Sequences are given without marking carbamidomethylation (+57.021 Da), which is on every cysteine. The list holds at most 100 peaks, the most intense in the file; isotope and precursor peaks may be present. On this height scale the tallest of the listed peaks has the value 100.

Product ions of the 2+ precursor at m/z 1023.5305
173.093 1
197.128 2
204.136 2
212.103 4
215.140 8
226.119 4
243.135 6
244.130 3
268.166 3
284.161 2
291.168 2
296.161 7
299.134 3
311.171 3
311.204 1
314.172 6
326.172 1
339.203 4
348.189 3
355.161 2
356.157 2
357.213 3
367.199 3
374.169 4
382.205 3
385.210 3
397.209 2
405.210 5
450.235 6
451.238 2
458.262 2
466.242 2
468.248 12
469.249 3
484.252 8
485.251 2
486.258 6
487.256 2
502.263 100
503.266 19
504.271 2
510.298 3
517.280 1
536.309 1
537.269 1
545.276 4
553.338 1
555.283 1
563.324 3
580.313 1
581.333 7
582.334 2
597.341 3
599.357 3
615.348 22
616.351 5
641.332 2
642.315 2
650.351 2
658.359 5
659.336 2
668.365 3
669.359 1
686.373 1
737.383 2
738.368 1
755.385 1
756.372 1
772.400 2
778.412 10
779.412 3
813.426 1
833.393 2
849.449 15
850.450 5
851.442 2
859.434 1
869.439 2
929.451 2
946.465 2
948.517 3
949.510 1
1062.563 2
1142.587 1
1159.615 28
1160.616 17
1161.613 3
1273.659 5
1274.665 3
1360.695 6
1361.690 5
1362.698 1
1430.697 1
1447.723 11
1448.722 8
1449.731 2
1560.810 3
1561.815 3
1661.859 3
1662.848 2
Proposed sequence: EIAATLSSNPNVAYLPGGSGK - 99%
Modified residues: none
Elemental formula: C89H144N24O31
Monoisotopic mass: 2045.0429 Da
Intensity explained: 85%
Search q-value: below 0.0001
Protein match: Prohibitin (FUG_LOCUS34979, A0A2H3FK45)
Location: 248-268
Organism: Gibberella zeae
Neutral mass: 2045.046 Da
Order not fixed by the main ion series: E1-I2, G20-K21
Ions assigned:
- internal AT, 173.093
- y2, 204.136
- internal NP, 212.103
- a2, 215.140
- internal AAT-H2O, 226.119
- b2, 243.135
- internal AAT, 244.130
- internal LPG, 268.166
- y3, 291.168
- b3-H2O, 296.161
- internal SNP, 299.134
- internal PNV, 311.171
- b3, 314.172
- y4, 348.189
- internal PGGSG, 356.157
- a4, 357.213
- b4-H2O, 367.199
- b4, 385.210
- y5, 405.210
- a5, 458.262
- b5-H2O, 468.248
- b5-H2O 13C, 469.249
- y6-H2O, 484.252
- y6-H2O 13C, 485.251
- b5, 486.258
- y6, 502.263
- y6 13C, 503.266
- y6 13C2, 504.271
- internal PNVAY, 545.276
- y12++, 580.313
- b6-H2O, 581.333
- b6-H2O 13C, 582.334
- y7-H2O, 597.341
- y7, 615.348
- y7 13C, 616.351
- internal PNVAYL, 658.359
- b7-H2O, 668.365
- b7, 686.373
- y16-NH3++, 772.400
- y8, 778.412
- y8 13C, 779.412
- y9, 849.449
- y9 13C, 850.450
- b9-H2O, 869.439
- y10, 948.517
- y11, 1062.563
- y12-NH3, 1142.587
- y12, 1159.615
- y12 13C, 1160.616
- y12 13C2, 1161.613
- y13, 1273.659
- y13 13C, 1274.665
- y14, 1360.695
- y14 13C, 1361.690
- y14 13C2, 1362.698
- y15-NH3, 1430.697
- y15, 1447.723
- y15 13C, 1448.722
- y15 13C2, 1449.731
- y16, 1560.810
- y16 13C, 1561.815
- y17, 1661.859

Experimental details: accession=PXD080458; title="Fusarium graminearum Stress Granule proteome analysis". organism=Fusarium graminearum. Sample details: extract: stress granule-enriched fraction. The proteins had been digested by trypsin. For these measurements the instrument was Q Exactive.